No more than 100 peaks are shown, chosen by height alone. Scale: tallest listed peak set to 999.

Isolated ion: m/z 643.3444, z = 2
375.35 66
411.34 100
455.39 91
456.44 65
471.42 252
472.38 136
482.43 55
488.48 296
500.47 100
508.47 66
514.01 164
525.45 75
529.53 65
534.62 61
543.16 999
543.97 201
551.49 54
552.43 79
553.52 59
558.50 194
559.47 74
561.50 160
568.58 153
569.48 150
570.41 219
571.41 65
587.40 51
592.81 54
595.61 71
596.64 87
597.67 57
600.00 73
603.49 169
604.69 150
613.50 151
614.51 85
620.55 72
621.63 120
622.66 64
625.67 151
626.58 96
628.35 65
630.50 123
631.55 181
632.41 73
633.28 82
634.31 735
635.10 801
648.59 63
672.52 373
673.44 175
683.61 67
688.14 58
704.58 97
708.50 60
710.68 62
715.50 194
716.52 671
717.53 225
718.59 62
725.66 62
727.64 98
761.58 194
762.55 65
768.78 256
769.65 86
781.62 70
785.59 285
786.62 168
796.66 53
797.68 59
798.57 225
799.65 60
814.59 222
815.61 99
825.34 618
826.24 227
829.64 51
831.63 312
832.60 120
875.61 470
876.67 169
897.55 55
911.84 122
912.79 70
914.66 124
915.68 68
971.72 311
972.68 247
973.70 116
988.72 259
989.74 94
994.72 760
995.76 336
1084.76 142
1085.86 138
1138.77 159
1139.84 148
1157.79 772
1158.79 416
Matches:
1. KYYDLDVLTR (confident)
PTMs: none
Elemental formula: C59H92N14O18
Calculated monoisotopic mass: 1284.6714 Da
Cleavages seen: 7 of 9
Order taken from the database: L8-R10
Annotated peaks:
y4 488.48
y5 603.49
y6 716.52
y7 831.63
y8 994.72
y9 1157.79
b3 455.39
b4 570.41
b5 683.61
b6 798.57
b7 897.55
y4-NH3 471.42
y7-NH3 814.59
b4-H2O 552.43
p-H2O 2+ 634.31
b4 M+1 571.41
y6 M+1 717.53
b6 M+1 799.65
y7-NH3 M+1 815.61
y7 M+1 832.60
y8 M+1 995.76
y9 M+1 1158.79

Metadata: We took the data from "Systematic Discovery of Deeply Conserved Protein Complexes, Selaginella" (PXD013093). Sample origin: Selaginella moellendorffii. Experimental condition: run type: fraction series; material: green tissue; extract: native protein extract, size exclusion chromatography; fraction: SEC fraction 05. Digestion protease: trypsin. Instrument = Orbitrap Fusion Lumos. Expect fragment mass errors of up to 0.5 m/z.